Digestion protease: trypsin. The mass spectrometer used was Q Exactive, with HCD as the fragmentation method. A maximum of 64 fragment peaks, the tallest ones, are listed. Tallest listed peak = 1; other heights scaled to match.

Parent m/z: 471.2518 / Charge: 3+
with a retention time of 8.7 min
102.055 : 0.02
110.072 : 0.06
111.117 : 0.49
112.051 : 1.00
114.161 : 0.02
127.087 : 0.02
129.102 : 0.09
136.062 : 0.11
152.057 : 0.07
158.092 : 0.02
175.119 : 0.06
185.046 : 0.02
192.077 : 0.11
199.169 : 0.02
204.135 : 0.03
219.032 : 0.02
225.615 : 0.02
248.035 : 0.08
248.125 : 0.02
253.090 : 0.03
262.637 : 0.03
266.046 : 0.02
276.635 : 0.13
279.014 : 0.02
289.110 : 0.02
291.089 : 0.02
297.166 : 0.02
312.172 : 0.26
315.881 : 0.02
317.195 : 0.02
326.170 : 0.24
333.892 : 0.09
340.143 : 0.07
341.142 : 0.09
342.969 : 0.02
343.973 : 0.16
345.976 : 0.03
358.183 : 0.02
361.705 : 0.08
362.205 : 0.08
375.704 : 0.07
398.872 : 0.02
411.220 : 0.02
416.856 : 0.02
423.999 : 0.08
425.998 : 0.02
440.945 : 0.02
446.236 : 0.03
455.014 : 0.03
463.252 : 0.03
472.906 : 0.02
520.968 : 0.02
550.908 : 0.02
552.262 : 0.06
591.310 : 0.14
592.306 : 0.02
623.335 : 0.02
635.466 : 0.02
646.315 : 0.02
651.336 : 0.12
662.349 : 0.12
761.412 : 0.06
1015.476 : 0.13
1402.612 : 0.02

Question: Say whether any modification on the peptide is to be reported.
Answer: Nope.

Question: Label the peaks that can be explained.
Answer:
y2 +GK 204.14
y4 +GT 362.21
y5 +T 463.25
y7 +GA 591.31
y8 +A 662.35
y9 +V 761.41
b3 +SNR 358.18
b4++ +H 248.13
b5 +G 552.26
b5++ 276.64
b6 +V 651.34
b6++ 326.17
b7++ +V 375.70
b8++ +A 411.22
y1-H2O 129.10
a6 623.34
Imm-H 110.07

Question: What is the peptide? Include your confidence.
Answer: SNRHGVVAGATGTGK (99%)

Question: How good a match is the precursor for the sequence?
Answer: The m/z should be 471.2515 in theory, so the error is +0.6 ppm.

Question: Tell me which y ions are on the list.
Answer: y2, y4, y5, y7, y8 and y9.

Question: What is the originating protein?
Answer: HerA helicase-related ATPase (CCNA_00088, A0A0H3C2P9), residues 26 to 40.